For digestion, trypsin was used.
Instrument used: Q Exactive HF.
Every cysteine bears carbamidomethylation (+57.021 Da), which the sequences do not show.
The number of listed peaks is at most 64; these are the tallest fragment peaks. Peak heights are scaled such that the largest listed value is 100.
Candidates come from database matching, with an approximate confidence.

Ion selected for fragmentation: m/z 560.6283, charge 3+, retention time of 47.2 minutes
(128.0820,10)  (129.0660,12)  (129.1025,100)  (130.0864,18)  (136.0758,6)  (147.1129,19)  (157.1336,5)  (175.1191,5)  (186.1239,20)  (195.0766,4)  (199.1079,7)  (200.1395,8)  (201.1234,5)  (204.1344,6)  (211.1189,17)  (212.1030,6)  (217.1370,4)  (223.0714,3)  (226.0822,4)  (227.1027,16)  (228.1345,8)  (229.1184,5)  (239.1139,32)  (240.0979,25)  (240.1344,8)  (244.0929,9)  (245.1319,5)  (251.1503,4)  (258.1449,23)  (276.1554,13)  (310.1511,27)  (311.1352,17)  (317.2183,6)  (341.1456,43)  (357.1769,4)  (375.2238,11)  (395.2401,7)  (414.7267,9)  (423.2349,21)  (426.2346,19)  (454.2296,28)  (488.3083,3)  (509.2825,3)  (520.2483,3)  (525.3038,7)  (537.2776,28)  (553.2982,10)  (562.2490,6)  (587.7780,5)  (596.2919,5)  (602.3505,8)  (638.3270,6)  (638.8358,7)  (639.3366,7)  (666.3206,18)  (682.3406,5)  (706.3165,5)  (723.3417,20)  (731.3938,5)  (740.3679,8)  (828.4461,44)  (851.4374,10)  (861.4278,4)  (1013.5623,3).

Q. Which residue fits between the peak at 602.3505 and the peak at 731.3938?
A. The difference is 129.0433, which corresponds to glutamate (E), residue mass 129.0426.

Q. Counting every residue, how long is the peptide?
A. 15 amino acid residues.

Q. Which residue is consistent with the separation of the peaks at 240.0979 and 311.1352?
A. The spacing comes out at 71.0373. That corresponds to alanine (A), residue mass 71.0371.

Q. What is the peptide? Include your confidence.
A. (pyro)-QQALNEGKPENIVEK, probability 90%

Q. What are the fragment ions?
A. y(1)-H2O = 129.1025 | y(7) = 828.4461 | internal-PEN = 341.1456 | internal-PENI = 454.2296 | b(2) = 240.0979 | y(2)-H2O = 258.1449 | y(1) = 147.1129 | y(1)-NH3 = 130.0864 | b(3) = 311.1352 | y(2) = 276.1554 | y(3) = 375.2238 | internal-PENIV = 553.2982 | y(7)²⁺ = 414.7267 | y(5) = 602.3505 | a(2) = 212.1030 | y(6) = 731.3938 | b(7)-H2O = 706.3165 | b(11)-H2O²⁺ = 587.7780 | internal-PENIVE = 682.3406 | internal-LNE = 357.1769 | y(4) = 488.3083 | y(9) = 1013.5623 | b(5)-H2O = 520.2483 | b(2)-NH3 = 223.0714